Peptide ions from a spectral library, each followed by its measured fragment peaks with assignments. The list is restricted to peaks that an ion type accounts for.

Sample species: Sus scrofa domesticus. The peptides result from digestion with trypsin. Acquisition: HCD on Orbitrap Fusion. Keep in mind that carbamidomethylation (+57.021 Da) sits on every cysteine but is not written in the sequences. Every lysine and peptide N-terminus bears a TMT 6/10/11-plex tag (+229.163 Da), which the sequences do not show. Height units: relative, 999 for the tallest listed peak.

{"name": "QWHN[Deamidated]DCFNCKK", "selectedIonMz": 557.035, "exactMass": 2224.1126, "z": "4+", "ions": [[110.071, 412, "imm H"], [120.081, 260, "imm F"], [133.043, 53, "imm C(cam)"], [230.170, 999, "cleaved tag"], [330.234, 46, "a1"], [341.187, 54, "b3²⁺"], [358.229, 211, "b1"], [376.276, 341, "y1"], [398.701, 60, "b4²⁺"], [456.215, 65, "b5²⁺"], [504.306, 83, "y4²⁺"], [516.312, 49, "a2"], [544.308, 128, "b2"], [577.842, 60, "y5²⁺"], [653.366, 41, "a3"], [657.859, 102, "y6²⁺"], [681.370, 62, "b3"], [715.371, 166, "y7²⁺"], [772.883, 91, "y8²⁺"]]}
Conf.: high